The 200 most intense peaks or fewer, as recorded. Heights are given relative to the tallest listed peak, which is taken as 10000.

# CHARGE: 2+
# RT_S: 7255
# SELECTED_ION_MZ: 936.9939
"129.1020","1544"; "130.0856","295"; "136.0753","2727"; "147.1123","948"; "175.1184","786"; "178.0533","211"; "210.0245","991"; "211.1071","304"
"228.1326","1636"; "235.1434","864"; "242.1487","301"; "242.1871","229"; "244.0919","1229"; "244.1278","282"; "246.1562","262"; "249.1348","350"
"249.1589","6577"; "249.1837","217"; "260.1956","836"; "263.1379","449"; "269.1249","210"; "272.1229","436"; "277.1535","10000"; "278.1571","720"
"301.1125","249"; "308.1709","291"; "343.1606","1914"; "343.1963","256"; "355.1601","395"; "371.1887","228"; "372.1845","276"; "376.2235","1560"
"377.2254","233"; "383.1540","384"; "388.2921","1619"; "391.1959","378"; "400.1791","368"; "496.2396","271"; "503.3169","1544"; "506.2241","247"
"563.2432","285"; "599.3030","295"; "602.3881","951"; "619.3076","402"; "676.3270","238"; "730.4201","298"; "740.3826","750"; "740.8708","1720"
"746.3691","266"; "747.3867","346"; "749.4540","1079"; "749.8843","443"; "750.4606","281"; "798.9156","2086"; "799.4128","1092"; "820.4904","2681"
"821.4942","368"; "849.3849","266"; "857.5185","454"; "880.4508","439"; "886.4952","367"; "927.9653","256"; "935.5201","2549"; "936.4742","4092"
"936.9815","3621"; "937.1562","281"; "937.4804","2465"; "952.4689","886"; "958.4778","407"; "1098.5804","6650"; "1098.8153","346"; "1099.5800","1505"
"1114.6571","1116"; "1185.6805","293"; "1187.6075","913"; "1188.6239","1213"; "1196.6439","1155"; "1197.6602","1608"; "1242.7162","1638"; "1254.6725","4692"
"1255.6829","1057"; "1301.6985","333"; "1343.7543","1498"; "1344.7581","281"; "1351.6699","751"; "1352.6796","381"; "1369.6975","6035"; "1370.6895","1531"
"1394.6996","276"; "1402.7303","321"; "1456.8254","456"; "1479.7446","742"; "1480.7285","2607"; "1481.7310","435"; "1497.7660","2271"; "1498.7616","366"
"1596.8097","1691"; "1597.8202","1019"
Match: LYVQDGVYDAFVDKLK [99%]
PTMs: none | Calculated monoisotopic mass: 1871.9669 Da | Error: +3.4 ppm | Explained intensity: 72% | Bonds covered: 14 of 15 | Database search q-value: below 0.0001 | Source protein: Glutarate-semialdehyde dehydrogenase (davD, Q9I6M5) | Taxon: Pseudomonas aeruginosa | Stretches of unproven order: Y8-D9
Fragment assignments: b2 277.15, y9 1098.58, a2 249.16, y12 1369.70, y11 1254.67, imm(Y) 136.08, y7 820.49, y13-NH3 1480.73, y13 1497.77, y14++ 798.92, internal-VQD 343.16, y13-NH3++ 740.87, y14 1596.81, internal-VQ 228.13, y3 388.29, y10 1197.66, b3 376.22, y1-H2O 129.10, y4 503.32, y12 isotope 1370.69, y9 isotope 1099.58, internal-QD 244.09, y14++ isotope 799.41, y6 749.45, y11 isotope 1255.68, y14 isotope 1597.82, y5 602.39, y1 147.11, internal-YV-CO 235.14, y2 260.20, y12-H2O 1351.67, y13-H2O++ 740.38, y13-H2O 1479.74, b2 isotope 278.16, internal-YV 263.14, y15++ 880.45, internal-DGV 272.12, y13-NH3 isotope 1481.73, b5 619.31, y12-H2O isotope 1352.68, internal-YVQ 391.20, internal-VQDG 400.18, y7 isotope 821.49, y13 isotope 1498.76, y1-NH3 130.09, internal-DK 244.13, y6 isotope 750.46, internal-VDK 343.20, internal-QDG 301.11, internal-YVQD 506.22, b6 676.33, b3 isotope 377.23, y2-H2O 242.19

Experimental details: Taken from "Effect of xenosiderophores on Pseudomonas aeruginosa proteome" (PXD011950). The sample was taken from Pseudomonas aeruginosa PAO1. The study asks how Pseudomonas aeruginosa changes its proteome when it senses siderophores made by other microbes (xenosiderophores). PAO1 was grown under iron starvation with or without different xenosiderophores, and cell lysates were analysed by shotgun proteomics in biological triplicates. Cells lysed by sonication; protein precipitated with ammonium acetate in methanol, reduced, alkylated and digested with trypsin; nanoLC-MS/MS on an EASY-nLC 1000 with a Q Exactive Plus, label-free shotgun proteomics. Recorded for this sample: strain: PAO1; material: cell lysate; medium: iron-starvation medium. Proteolytic enzyme: trypsin.